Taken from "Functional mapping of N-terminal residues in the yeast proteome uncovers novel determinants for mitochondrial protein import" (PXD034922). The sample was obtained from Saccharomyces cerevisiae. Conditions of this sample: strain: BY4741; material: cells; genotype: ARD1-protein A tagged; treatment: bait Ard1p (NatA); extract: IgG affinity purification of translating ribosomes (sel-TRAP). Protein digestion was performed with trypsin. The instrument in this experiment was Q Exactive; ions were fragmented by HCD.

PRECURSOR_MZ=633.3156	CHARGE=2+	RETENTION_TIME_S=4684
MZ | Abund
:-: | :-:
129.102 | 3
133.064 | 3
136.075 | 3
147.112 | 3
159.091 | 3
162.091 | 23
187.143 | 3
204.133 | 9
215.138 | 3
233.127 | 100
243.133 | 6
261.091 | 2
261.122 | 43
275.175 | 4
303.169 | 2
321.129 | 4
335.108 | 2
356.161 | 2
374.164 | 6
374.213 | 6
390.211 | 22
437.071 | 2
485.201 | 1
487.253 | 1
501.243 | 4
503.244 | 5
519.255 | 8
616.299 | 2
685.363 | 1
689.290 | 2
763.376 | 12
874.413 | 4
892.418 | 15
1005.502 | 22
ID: (+26)-AYLEMLEWGK
Confidence in the match: 0.85
Mods: an acetaldehyde adduct on the N-terminus; Error: +0.4 ppm; Explained intensity: 81%; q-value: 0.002; Protein's organism: Saccharomyces cerevisiae; Precursor neutral mass: 1264.617 Da
Fragment ions:
a2	233.127
b2	261.122
y3	390.211
y8	1005.502
y7	892.418
y6	763.376
y2	204.133
y4	519.255
int LE	243.133
b4	503.244
y4-H2O	501.243
y7-H2O	874.413
y1	147.112
imm(Y)	136.075
int LE-CO	215.138
imm(W)	159.091
y1-H2O	129.102
int EM	261.091
int LEML	487.253